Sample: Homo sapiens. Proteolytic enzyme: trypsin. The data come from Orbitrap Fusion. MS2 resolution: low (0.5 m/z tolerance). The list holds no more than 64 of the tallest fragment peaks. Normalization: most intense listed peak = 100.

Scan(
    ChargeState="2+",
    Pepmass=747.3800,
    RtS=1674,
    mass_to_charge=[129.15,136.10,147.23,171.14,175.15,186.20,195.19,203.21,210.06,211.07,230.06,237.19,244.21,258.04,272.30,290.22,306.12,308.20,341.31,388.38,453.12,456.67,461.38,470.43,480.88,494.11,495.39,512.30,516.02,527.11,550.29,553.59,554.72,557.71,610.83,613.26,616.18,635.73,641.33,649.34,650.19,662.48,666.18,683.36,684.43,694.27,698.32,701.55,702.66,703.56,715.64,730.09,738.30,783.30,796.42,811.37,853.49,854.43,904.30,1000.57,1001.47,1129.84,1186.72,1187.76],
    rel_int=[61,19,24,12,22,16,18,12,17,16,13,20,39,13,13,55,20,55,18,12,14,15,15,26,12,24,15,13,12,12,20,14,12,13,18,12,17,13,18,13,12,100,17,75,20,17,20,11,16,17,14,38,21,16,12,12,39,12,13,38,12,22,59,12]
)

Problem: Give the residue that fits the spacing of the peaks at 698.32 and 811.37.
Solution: The difference is 113.05, which corresponds to leucine or isoleucine (L/I), residue mass 113.08.

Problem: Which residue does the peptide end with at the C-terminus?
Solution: Residue: lysine (K).

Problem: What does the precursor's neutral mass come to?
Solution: Result 1492.745 Da; calc: (m/z − 1.00728) × 2.

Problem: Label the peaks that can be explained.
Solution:
147.23: y1 +K
470.43: y3 +YC(+57.02)
698.32: y5 +VE
811.37: y6 +I
186.20: b2 +QG
683.36: b7
796.42: b8 +I
129.15: y1-18
290.22: y2-17
453.12: b5 or y3-17
738.30: prec-18^2+
136.10: imm Y
684.43: b7 isotope

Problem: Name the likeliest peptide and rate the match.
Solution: QGGPLMVIVEYC(+57.02)K (95%)

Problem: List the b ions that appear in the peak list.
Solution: b2, b7 and b8.

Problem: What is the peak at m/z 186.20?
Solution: The m/z 186.20 peak is b2, meaning the first 2 residues (QG), charge 1+.